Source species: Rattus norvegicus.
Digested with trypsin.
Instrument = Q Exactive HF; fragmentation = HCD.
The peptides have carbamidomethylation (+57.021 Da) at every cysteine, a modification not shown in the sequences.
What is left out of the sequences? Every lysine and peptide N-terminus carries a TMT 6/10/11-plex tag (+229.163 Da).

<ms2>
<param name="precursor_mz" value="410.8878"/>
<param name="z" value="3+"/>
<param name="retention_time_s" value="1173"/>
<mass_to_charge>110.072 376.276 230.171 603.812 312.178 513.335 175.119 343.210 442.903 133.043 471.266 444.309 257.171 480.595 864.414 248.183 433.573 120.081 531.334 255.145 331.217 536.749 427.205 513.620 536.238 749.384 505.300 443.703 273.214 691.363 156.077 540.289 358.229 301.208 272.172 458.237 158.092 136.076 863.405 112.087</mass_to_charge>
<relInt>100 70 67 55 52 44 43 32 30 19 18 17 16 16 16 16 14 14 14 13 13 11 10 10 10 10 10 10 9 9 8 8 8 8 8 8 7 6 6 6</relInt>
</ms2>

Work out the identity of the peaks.
175.119 is y1 +R, 312.178 is y2 +H, 427.205 is y3 +D, 540.289 is y4 +L, 331.217 is b1 +T, 531.334 is b3 +LS, 691.363 is b4 +C, 158.092 is y1-NH3, 110.072 is H immonium, 112.087 is R-NH3 immonium, 133.043 is C(cam) immonium, 230.171 is tag ion

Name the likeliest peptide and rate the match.
TLSCLDHR, probability 99%

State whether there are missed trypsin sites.
Missed sites: 0.

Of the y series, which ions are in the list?
y1, y2, y3 and y4.

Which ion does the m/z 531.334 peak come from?
Peak at m/z 531.334, assigned b3: the first 3 residues (TLS), charge 1+.

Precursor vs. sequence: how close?
By calculation the m/z is 410.8869, which means an error of +2.1 ppm.